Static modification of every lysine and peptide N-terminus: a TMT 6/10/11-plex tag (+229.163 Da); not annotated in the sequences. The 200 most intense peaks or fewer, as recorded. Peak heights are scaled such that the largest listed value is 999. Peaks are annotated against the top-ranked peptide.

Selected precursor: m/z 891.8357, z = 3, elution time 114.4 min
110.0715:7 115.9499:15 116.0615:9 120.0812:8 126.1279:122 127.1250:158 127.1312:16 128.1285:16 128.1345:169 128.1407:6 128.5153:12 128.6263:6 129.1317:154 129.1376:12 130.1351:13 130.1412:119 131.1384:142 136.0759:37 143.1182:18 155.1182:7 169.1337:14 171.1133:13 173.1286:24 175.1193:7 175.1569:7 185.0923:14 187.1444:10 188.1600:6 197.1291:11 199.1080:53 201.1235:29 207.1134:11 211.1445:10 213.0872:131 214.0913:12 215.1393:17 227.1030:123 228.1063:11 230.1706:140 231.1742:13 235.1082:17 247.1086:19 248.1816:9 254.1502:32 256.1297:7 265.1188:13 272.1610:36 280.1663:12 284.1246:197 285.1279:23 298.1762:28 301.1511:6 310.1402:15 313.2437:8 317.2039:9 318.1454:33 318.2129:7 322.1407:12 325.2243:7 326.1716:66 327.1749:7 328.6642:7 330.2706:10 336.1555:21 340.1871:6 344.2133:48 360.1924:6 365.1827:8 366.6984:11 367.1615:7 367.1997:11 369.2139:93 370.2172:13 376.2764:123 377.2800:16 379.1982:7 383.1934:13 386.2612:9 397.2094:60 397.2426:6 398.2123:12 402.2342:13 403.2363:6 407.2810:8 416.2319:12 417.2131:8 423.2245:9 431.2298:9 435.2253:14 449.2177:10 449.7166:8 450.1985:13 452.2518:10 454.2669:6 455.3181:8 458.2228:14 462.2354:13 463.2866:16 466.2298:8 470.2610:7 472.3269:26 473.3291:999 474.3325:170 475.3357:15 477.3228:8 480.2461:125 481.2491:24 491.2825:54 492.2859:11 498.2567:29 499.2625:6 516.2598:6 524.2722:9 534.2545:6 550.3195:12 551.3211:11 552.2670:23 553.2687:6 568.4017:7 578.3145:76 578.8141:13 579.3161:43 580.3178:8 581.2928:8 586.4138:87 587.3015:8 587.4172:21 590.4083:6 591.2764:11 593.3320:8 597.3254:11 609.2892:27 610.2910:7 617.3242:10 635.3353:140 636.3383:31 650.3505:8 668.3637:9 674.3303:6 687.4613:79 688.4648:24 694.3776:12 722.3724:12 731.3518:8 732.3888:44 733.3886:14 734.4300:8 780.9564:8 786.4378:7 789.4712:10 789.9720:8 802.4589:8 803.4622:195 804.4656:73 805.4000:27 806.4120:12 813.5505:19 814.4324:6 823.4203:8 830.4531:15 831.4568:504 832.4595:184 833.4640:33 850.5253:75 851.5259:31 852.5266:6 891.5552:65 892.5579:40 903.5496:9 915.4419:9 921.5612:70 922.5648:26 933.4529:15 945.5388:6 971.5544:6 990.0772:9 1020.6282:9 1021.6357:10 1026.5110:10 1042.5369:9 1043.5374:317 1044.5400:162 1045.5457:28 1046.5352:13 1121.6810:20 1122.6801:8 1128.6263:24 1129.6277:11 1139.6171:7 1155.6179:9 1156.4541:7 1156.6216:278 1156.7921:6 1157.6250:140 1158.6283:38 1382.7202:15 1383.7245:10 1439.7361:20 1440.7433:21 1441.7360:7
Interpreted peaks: 376.2764 [y1] | 473.3291 [y2] | 586.4138 [y3] | 687.4613 [y4] | 850.5253 [y5] | 921.5612 [y6] | 1020.6282 [y7] | 1121.6810 [y8] | 971.5544 [y16++] | 344.2133 [b1] | 491.2825 [b2] | 578.3145 [b3] | 635.3353 [b4] | 732.3888 [b5] | 831.4568 [b6] | 1043.5374 [b8] | 1156.6216 [b9] | 1382.7202 [b11] | 1439.7361 [b12] | 455.3181 [y2-H2O] | 568.4017 [y3-H2O] | 903.5496 [y6-H2O] | 617.3242 [b4-H2O] | 814.4324 [b6-NH3] | 1026.5110 [b8-NH3] | 463.2866 [a2] | 550.3195 [a3] | 803.4622 [a6] | 1128.6263 [a9] | 143.1182 [GI-CO internal] | 169.1337 [PV-CO internal] | 171.1133 [GI internal] | 173.1286 [TV-CO internal] | 185.0923 [PD-CO internal] | 187.1444 [IT-CO internal] | 197.1291 [PV internal] | 199.1080 [PE-CO internal] | 201.1235 [TV internal] | 207.1134 [FS-CO internal] | 211.1445 [LP internal] | 213.0872 [PD internal] | 215.1393 [IT internal] | 227.1030 [PE internal] | 235.1082 [FS internal] | 247.1086 [YT-H2O internal] | 254.1502 [GPV internal] | 265.1188 [YT internal] | 272.1610 [GIT internal] | 284.1246 [PEG internal] | 318.1454 [AYT-H2O internal] | 326.1716 [PDL internal] | 336.1555 [AYT internal] | 340.1871 [LPE internal] | 397.2094 [LPEG internal] | 423.2245 [PDLP internal] | 435.2253 [TVAY internal] | 498.2567 [PEGIT internal] | 552.2670 [PDLPE internal] | 597.3254 [PEGITV internal] | 609.2892 [PDLPEG internal] | 120.0812 [imm. F] | 136.0759 [imm. Y] | 230.1706 [tag ion] | 126.1279 [tag reporter] | 127.1250 [tag reporter] | 127.1312 [tag reporter] | 128.1285 [tag reporter] | 128.1345 [tag reporter] | 128.1407 [tag reporter] | 129.1317 [tag reporter] | 129.1376 [tag reporter] | 130.1351 [tag reporter] | 130.1412 [tag reporter] | 131.1384 [tag reporter] | 214.0913 [PD internal iso1] | 228.1063 [PE internal iso1] | 231.1742 [tag ion iso1] | 285.1279 [PEG internal iso1] | 327.1749 [PDL internal iso1] | 377.2800 [y1 iso1] | 398.2123 [LPEG internal iso1] | 474.3325 [y2 iso1] | 475.3357 [y2 iso2] | 492.2859 [b2 iso1] | 499.2625 [PEGIT internal iso1] | 553.2687 [PDLPE internal iso1] | 579.3161 [b3 iso1] | 580.3178 [b3 iso2] | 587.4172 [y3 iso1] | 610.2910 [PDLPEG internal iso1] | 636.3383 [b4 iso1] | 688.4648 [y4 iso1] | 733.3886 [b5 iso1] | 804.4656 [a6 iso1] | 832.4595 [b6 iso1] | 833.4640 [b6 iso2] | 851.5259 [y5 iso1] | 852.5266 [y5 iso2] | 922.5648 [y6 iso1] | 1021.6357 [y7 iso1] | 1044.5400 [b8 iso1] | 1045.5457 [b8 iso2] | 1122.6801 [y8 iso1] | 1129.6277 [a9 iso1] | 1157.6250 [b9 iso1] | 1158.6283 [b9 iso2] | 1383.7245 [b11 iso1] | 1440.7433 [b12 iso1] | 1441.7360 [b12 iso2]
Call: NFSGPVPDLPEGITVAYTIPK - 0.99
Modified residues: only the fixed ones
Precursor error: +0.8 ppm
Intensity explained: 85%
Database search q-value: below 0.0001
Organism: Homo sapiens
Stretches of unproven order: P7-D8, P10-E11

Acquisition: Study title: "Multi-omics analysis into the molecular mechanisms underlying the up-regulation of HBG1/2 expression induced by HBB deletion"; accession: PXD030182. Organism: Homo sapiens. Sample details: strain: HUDEP2; material: cells; mixed conditions: wild type and HBB knockout. Digest: trypsin. Run on LTQ Orbitrap, fragmented with HCD.